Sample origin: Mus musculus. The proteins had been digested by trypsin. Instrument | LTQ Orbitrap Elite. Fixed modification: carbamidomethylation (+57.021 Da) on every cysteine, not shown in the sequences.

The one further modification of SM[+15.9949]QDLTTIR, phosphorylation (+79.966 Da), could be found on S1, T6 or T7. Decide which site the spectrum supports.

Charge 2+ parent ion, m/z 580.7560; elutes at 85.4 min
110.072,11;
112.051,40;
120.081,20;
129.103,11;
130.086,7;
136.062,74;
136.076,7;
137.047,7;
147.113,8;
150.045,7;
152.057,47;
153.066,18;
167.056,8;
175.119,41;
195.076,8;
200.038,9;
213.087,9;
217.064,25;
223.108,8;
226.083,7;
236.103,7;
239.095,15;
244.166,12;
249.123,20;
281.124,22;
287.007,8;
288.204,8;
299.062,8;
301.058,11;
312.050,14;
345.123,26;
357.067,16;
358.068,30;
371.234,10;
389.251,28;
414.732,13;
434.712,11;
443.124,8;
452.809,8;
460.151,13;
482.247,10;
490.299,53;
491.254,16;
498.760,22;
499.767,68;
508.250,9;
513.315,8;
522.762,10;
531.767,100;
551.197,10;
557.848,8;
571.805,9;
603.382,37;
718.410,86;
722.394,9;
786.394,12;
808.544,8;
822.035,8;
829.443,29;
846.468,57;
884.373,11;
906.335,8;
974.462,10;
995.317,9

The modification sits at S1, so the peptide is S[+79.9663]M[+15.9949]QDLTTIR. The signal assigned to y4 at 490.299, y6 at 718.410 and y7 at 846.468 is compatible with S1 and not with T6. For y4 at 490.299, y6 at 718.410 and y7 at 846.468, S1 gives a match and placement on T7 gives none.

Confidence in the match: near certain, 99%
Peak assignments: [(175.119, "y1"), (217.064, "b2-H3PO4"), (288.204, "y2"), (345.123, "b3-H3PO4"), (389.251, "y3"), (414.732, "y7-H2O 2+"), (460.151, "b4-H3PO4"), (490.299, "y4"), (531.767, "parent-H3PO4 2+"), (603.382, "y5"), (718.410, "y6"), (829.443, "y7-NH3"), (846.468, "y7")]